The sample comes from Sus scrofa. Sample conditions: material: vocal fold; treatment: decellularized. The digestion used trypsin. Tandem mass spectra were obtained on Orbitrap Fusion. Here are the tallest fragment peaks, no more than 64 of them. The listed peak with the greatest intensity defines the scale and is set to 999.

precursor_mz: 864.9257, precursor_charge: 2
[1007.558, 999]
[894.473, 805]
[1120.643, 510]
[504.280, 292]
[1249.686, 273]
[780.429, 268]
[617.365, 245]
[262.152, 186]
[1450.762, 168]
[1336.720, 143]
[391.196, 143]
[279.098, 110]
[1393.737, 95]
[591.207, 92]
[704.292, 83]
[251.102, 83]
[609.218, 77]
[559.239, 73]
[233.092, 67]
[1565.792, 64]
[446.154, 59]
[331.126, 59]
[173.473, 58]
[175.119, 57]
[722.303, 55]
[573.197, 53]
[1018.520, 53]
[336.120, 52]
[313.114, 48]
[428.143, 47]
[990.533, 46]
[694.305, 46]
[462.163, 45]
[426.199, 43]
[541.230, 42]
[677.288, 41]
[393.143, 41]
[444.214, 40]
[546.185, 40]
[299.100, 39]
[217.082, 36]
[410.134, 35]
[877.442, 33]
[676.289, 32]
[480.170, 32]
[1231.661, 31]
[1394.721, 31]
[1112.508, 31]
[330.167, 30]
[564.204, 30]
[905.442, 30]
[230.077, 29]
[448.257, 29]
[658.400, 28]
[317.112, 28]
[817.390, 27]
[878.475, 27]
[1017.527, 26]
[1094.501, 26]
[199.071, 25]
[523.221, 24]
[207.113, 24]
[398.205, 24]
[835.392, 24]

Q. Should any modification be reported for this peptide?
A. No, nothing to report.

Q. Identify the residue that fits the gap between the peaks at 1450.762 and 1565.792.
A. Measured gap 115.030 versus residue mass 115.027: a match to aspartate (D).

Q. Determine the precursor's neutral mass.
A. M = (m/z − 1.00728) × 2 = 1727.837 Da.

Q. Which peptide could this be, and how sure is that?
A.
#1 YDGGSEIINYILESR	99%

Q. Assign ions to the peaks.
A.
175.119,y1
199.071,internal SE-H2O
217.082,internal SE
230.077,internal DGG
251.102,a2
262.152,y2
279.098,b2
317.112,internal DGGS
330.167,internal SEI
331.126,internal GGSE
336.120,b3
391.196,y3
393.143,b4
462.163,b5-H2O
480.170,b5
504.280,y4
591.207,b6-H2O
609.218,b6
617.365,y5
694.305,a7
704.292,b7-H2O
722.303,b7
780.429,y6
835.392,b8
877.442,y7-NH3
894.473,y7
990.533,y8-NH3
1007.558,y8
1120.643,y9
1249.686,y10
1336.720,y11
1393.737,y12
1450.762,y13
1565.792,y14

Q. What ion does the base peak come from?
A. m/z 1007.558 represents y8, namely the last 8 residues (INYILESR), charge 1+.

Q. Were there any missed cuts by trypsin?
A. None.

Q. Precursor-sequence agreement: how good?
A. The calculated value is m/z 864.9256, and the resulting error is +0.1 ppm.